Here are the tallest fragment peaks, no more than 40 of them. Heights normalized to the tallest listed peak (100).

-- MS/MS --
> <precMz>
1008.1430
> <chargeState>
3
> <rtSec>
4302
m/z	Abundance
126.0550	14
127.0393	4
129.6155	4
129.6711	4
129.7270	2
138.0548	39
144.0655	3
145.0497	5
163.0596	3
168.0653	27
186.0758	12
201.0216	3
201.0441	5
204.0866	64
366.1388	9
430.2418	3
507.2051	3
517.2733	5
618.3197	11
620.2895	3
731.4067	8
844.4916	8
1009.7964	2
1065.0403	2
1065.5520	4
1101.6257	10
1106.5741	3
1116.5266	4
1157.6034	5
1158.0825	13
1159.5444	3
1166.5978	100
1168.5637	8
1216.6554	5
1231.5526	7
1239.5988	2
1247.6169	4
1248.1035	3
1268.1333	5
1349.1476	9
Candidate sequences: {"NRN(+892.32)ISVNDDGSILITSPTGR as its M+1 isotope": "90%"}
Share of listed intensity explained: 75%; Backbone bonds with an ion: 7 of 19; Residues whose order the peaks leave open: N1-D8, G10-I12, P17-R20
Assignments:
  138.0548 ox HexNAc fragment
  144.0655 ox HexNAc fragment
  168.0653 ox HexNAc-2H2O
  186.0758 ox HexNAc-H2O
  204.0866 ox HexNAc
  366.1388 ox HexHexNAc
  430.2418 y(4)
  517.2733 y(5)
  618.3197 y(6)
  731.4067 y(7)
  844.4916 y(8)
  1101.6257 y(11)
  1166.5978 Y1++
  1216.6554 y(12)
  1268.1333 Y2++
  1349.1476 Y3++

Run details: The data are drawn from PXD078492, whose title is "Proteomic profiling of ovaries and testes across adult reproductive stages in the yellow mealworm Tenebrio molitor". The sample material stems from Tenebrio molitor. Recorded for this sample: material: ovary; time: 1 days post-eclosion. Peptides were produced with trypsin as the protease. Instrument and fragmentation method: Q Exactive HF, HCD.